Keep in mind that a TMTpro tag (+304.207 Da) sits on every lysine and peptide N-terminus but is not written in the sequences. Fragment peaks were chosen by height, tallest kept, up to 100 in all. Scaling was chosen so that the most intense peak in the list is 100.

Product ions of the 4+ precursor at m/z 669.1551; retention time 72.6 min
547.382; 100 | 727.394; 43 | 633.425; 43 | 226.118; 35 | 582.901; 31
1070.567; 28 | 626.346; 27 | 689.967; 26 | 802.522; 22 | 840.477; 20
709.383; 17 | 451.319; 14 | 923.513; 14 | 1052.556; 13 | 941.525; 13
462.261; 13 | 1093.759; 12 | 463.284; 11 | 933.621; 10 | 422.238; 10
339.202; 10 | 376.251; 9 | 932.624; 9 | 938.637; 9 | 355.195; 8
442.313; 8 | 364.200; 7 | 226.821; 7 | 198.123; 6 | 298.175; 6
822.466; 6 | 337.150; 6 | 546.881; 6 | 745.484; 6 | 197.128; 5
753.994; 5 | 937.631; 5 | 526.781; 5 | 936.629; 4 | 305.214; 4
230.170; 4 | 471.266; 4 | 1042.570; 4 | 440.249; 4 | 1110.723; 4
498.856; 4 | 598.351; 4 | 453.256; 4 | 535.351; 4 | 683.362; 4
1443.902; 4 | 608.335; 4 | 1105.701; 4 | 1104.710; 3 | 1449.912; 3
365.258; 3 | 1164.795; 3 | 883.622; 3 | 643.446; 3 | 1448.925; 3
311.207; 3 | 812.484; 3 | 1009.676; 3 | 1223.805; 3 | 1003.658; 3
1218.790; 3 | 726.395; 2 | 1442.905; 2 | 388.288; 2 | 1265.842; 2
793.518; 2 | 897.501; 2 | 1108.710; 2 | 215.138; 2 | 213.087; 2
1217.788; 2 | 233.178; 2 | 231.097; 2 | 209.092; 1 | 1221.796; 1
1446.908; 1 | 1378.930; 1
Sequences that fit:
  ASYTLTEPQLTAPLKK (99%)
Formula: C104[13C]21H208N22[15N]6O34; Share of listed intensity explained: 77%; Order taken from the database: none
Peak identities: 197.128 int TL-H2O; 198.123 int PQ-CO; 213.087 int TE-H2O; 215.138 int TL; 226.118 int PQ; 231.097 int TE; 305.214 tag ion; 339.202 int PQL; 365.258 y4³⁺; 376.251 b1; 440.249 int PQLT; 442.313 y2²⁺; 451.319 y1; 463.284 b2; 498.856 y3²⁺; 535.351 y9³⁺; 547.382 y4²⁺; 582.901 y5²⁺; 598.351 a3; 608.335 b3-H2O; 626.346 b3; 633.425 y6²⁺; 643.446 int PLK; 689.967 y7²⁺; 709.383 b4-H2O; 727.394 b4; 745.484 y8-NH3²⁺; 753.994 y8²⁺; 793.518 y9-H2O²⁺; 802.522 y9²⁺; 812.484 a5; 822.466 b5-H2O; 840.477 b5; 883.622 y2; 923.513 b6-H2O; 941.525 b6; 1042.570 a7; 1052.556 b7-H2O; 1070.567 b7; 1093.759 y4; 1164.795 y5; 1265.842 y6; 1378.930 y7

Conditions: Proteins were cut into peptides with trypsin. Analysis was carried out on Orbitrap Fusion Lumos.